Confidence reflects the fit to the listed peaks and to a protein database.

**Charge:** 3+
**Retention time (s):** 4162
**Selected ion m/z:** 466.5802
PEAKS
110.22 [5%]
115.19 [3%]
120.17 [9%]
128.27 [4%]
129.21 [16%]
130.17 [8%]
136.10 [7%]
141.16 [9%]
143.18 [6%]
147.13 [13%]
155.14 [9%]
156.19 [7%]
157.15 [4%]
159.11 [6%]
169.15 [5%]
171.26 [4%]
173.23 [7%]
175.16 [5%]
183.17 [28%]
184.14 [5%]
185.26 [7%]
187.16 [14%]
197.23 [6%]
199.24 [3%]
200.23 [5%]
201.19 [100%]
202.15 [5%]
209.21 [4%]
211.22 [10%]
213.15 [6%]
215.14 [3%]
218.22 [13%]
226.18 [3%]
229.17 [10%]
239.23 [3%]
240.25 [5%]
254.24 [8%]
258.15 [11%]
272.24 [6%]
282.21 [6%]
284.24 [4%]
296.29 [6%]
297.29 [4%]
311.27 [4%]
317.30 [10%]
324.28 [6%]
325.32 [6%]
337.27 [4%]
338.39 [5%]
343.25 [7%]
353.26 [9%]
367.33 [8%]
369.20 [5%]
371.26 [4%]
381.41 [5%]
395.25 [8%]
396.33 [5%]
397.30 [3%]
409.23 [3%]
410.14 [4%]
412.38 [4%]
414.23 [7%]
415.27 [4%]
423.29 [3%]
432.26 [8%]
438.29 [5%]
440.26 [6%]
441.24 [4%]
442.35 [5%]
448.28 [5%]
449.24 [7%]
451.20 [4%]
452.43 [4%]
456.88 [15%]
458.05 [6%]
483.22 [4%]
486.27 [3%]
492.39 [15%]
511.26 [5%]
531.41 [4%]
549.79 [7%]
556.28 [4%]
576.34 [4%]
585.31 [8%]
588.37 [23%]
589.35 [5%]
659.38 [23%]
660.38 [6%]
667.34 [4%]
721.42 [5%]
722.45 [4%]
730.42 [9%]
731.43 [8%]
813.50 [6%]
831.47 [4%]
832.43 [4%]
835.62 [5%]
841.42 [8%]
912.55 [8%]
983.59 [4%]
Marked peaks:
a2 201.19
y7 659.38
y6 588.37
y1-H2O 129.21
y11 2+ 492.39
y10 2+ 456.88
y1 147.13
y2 218.22
b2-H2O 211.22
b2 229.17
y3 317.30
y8 730.42
y4 432.26
b6 or y13 2+ 585.31
y10 912.55
y12 2+ 549.79
y4-H2O 414.23
y7 iso1 660.38
y9 813.50
b3-H2O 282.21
y6 iso1 589.35
y11 983.59
y5 531.41
b5 486.27
Peptide call: DIADAVT[Dehydrated]AAGVDVAK (0.65) or DIAD[Dehydrated]AVTAAGVDVAK (0.20)
Localization is not certain.
Precursor neutral mass: 1396.719 Da

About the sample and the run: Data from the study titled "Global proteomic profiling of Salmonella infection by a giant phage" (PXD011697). Sample details: organism: Salmonella enterica serovar Typhimurium; material: cells; medium: M9CA medium with glucose. The protease here was trypsin. Run on Orbitrap Fusion Lumos. Fragment m/z values are accurate only to about 0.5.